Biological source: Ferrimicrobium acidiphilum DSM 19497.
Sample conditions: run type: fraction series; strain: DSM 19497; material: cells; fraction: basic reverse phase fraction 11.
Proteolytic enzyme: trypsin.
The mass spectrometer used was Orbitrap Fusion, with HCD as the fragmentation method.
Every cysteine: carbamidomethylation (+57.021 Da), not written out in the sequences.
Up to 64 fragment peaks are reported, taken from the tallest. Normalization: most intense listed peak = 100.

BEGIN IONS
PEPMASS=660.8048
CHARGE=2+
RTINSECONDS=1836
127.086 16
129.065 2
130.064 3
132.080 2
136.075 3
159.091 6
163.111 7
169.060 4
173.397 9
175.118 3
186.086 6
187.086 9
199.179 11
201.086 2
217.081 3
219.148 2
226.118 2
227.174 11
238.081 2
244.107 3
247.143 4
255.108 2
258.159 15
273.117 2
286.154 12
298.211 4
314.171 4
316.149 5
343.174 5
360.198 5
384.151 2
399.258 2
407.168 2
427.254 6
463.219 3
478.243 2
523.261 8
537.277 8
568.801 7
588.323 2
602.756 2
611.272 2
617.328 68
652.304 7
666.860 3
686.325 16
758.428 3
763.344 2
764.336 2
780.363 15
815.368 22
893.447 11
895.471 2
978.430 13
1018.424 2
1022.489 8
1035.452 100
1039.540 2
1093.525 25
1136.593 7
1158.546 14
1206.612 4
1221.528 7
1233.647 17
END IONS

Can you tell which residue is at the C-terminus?
Arginine (R)

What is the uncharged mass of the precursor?
1319.595 Da, from (m/z − 1.00728) × 2.

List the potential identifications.
VWGYEYYGGAR
Assignment confidence: confident, 99%
Close rivals: n/a

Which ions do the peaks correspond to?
{"internal-GA": 129.065, "immonium Y": 136.075, "immonium W": 159.091, "y(1)": 175.118, "internal-GGA": 186.086, "internal-WG": 244.107, "a(2)": 258.159, "b(2)": 286.154, "b(3)": 343.174, "y(4)": 360.198, "internal-YYG": 384.151, "internal-WGY": 407.168, "y(5)": 523.261, "y(10)-NH3 2+": 602.756, "y(10) 2+": 611.272, "y(6)": 686.325, "y(7)": 815.368, "y(8)": 978.430, "b(8)": 1018.424, "y(9)": 1035.452, "y(10)": 1221.528}
Apparently also in the isolation window: ILAEIQDGSFAR [z=2] - b(2) 227.174, b(3) 298.211, b(4) 427.254, y(5) 537.277, y(6) 652.304, y(7) 780.363, y(8) 893.447, y(9) 1022.489, y(10) 1093.525, y(11) 1206.612